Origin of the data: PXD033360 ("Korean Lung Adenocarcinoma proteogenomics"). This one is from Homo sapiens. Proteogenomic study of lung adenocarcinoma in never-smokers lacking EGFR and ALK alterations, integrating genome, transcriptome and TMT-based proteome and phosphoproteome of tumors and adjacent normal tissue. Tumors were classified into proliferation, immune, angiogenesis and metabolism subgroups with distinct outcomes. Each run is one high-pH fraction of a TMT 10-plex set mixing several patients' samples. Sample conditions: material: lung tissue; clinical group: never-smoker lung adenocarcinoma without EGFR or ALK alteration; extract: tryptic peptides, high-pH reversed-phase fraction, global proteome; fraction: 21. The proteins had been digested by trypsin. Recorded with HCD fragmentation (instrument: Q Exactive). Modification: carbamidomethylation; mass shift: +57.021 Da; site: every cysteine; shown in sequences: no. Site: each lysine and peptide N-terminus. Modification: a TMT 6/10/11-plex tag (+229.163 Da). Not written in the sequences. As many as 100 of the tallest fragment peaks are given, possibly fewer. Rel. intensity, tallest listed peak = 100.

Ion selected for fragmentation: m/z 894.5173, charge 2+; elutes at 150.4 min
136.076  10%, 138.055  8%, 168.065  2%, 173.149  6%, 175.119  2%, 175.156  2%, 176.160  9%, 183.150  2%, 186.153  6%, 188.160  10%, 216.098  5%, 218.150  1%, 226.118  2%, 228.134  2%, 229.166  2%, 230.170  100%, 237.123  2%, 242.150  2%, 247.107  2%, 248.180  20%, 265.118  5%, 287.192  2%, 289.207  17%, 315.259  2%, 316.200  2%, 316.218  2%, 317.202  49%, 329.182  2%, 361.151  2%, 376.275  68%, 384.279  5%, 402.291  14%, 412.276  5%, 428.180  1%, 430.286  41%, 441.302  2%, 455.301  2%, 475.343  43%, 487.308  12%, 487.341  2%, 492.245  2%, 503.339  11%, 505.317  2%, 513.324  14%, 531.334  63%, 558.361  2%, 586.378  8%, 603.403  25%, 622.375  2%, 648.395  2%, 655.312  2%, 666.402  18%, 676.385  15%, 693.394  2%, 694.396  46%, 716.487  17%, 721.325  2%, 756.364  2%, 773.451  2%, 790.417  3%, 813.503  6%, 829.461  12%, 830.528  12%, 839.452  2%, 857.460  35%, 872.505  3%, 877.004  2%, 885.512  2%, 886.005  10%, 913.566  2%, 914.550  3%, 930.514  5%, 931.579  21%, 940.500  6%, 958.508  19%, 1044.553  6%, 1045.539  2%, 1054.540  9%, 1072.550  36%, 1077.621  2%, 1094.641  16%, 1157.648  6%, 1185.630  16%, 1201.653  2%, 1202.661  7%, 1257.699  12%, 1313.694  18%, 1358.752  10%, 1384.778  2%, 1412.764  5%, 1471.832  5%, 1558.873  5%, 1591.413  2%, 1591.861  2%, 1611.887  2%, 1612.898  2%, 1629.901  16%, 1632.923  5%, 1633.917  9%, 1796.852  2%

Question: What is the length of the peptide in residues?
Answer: 11 residues in total.

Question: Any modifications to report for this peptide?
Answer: No.

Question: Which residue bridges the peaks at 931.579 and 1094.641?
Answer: A residue mass of 163.063, that of tyrosine (Y), matches the observed gap of 163.062.

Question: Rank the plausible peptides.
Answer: SLTYYTNLQVK (almost certain)

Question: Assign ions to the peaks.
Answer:
* 376.275 = y1
* 475.343 = y2
* 603.403 = y3
* 716.487 = y4
* 830.528 = y5
* 931.579 = y6
* 1094.641 = y7
* 1257.699 = y8
* 1358.752 = y9
* 1471.832 = y10
* 317.202 = b1
* 430.286 = b2
* 531.334 = b3
* 694.396 = b4
* 857.460 = b5
* 958.508 = b6
* 1072.550 = b7
* 1185.630 = b8
* 1313.694 = b9
* 1412.764 = b10
* 586.378 = y3-NH3
* 813.503 = y5-NH3
* 913.566 = y6-H2O
* 914.550 = y6-NH3
* 1077.621 = y7-NH3
* 412.276 = b2-H2O
* 513.324 = b3-H2O
* 676.385 = b4-H2O
* 839.452 = b5-H2O
* 940.500 = b6-H2O
* 1054.540 = b7-H2O
* 289.207 = a1
* 402.291 = a2
* 503.339 = a3
* 666.402 = a4
* 829.461 = a5
* 930.514 = a6
* 1044.553 = a7
* 885.512 = prec-H2O 2+
* 886.005 = prec-NH3 2+
* 216.098 = int TN
* 228.134 = int NL
* 237.123 = int TY-CO
* 242.150 = int LQ
* 247.107 = int TY-H2O
* 265.118 = int TY
* 329.182 = int TNL
* 428.180 = int TYY
* 492.245 = int YTNL
* 136.076 = imm. Y
* 230.170 = tag ion

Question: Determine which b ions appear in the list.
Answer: b1, b2, b3, b4, b5, b6, b7, b8, b9 and b10.

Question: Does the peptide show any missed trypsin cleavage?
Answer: No missed sites.